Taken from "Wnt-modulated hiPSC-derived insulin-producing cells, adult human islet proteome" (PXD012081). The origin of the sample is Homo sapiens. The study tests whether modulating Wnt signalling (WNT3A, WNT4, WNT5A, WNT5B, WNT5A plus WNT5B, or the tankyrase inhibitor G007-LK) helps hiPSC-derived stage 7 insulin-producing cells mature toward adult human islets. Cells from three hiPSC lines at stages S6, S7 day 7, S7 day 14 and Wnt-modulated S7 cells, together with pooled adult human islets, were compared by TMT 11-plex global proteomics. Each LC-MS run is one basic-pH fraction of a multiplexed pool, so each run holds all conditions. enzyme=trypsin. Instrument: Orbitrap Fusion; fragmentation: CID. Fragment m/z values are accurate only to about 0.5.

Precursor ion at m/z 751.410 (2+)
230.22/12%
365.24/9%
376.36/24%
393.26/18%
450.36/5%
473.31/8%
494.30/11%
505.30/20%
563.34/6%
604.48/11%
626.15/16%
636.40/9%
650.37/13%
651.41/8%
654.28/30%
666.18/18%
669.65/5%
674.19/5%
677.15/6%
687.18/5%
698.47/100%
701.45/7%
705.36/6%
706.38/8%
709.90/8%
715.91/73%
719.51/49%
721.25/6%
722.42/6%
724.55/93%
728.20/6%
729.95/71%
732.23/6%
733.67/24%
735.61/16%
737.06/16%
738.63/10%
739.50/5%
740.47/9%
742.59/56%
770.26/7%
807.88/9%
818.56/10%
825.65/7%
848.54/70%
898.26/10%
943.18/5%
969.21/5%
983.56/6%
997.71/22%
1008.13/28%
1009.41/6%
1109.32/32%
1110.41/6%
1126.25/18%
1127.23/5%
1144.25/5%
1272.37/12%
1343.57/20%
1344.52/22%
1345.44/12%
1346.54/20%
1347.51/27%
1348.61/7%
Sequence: [TMT6plex]-YTC[Carbamidomethyl]PFVEK[TMT6plex]
How sure: almost certain
Chemical formula: C64[13C]8H110N12[15N]2O18S; Intensity explained: 29%; Protein: Membrane-associated phosphatidylinositol transfer protein 1 (PITPNM1, O00562); Organism: Homo sapiens
Ion assignments: 376.36 = y1, 505.30 = y2, 604.48 = y3, 848.54 = y5, 1109.32 = y7, 393.26 = b1, 494.30 = b2, 654.28 = b3, 898.26 = b5, 997.71 = b6, 636.40 = b3-18, 365.24 = a1, 626.15 = a3, 742.59 = precursor-18^2+, 1110.41 = y7 13C